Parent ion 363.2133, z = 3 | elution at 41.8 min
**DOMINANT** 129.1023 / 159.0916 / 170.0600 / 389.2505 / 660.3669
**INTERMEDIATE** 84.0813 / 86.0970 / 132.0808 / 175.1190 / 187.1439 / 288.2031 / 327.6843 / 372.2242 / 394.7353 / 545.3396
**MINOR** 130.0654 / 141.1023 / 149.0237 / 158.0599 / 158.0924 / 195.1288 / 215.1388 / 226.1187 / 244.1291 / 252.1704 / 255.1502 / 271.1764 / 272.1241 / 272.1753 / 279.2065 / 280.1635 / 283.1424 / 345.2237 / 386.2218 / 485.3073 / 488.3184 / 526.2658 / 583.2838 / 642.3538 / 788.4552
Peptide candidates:
1. WIKDGVTLR (0.99)
Formula: C50H82N14O13 | Calculated monoisotopic mass: 1086.6186 Da | Intensity explained: 57% | Bond coverage: 7 of 8 | Source protein: Peroxidasin (DPMN_039541, A0A9D4CW58) | Protein's organism: Dreissena polymorpha | Residues the ladder does not order: W1-I2
Identified fragments:
y3 389.2505
Imm-W 159.0916
y6 660.3669
y1 175.1190
y5 545.3396
Imm-K-NH3 84.0813
Imm-L/I 86.0970
y2 288.2031
int. TL-CO 187.1439
y3-NH3 372.2242
y7++ 394.7353
a2 272.1753
b5-NH3 583.2838
int. TL 215.1388
y7 788.4552
y1-NH3 158.0924
y7-NH3++ 386.2218
y3++ 195.1288
y2-NH3 271.1764
y6-H2O 642.3538
int. KD 244.1291
y4 488.3184
b4-NH3 526.2658
int. DGV 272.1241

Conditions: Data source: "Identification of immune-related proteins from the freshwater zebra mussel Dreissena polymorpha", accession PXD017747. Biological source: Dreissena polymorpha. For digestion, trypsin was used. The experiment used Q Exactive HF as its mass spectrometer.